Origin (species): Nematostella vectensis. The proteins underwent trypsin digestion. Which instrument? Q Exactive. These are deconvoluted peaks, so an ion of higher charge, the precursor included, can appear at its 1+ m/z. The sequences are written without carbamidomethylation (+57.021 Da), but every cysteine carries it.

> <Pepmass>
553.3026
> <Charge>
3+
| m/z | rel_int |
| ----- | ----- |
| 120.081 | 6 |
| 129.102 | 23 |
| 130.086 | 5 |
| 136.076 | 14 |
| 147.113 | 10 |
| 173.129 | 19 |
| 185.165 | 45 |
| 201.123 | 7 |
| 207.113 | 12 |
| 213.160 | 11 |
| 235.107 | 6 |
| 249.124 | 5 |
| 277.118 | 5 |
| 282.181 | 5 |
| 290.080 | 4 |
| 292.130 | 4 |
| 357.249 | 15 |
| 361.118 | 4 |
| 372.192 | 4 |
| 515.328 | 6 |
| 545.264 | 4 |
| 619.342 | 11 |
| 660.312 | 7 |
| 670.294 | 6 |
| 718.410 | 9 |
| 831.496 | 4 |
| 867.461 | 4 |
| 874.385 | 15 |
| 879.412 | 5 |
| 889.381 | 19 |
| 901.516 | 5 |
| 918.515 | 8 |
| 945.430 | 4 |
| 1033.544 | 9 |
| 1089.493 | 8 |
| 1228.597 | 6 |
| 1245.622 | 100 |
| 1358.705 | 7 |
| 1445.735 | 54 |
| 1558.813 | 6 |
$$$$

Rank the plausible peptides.
VISLPDDNRYQPLK
Estimated confidence: very high, 99%
Other possibilities: none close

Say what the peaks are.
y1+ (147.113), y3+ (357.249), y7+ (918.515), y8+ (1033.544), y10+ (1245.622), y11+ (1358.705), y12+ (1445.735), y13+ (1558.813), b2+ (213.160), y1-H2O+ (129.102), y1-NH3+ (130.086), y10-NH3+ (1228.597), b3-H2O+ (282.181), a2+ (185.165), IS-CO internal (173.129), IS internal (201.123), YQ internal (292.130), Imm-Y (136.076)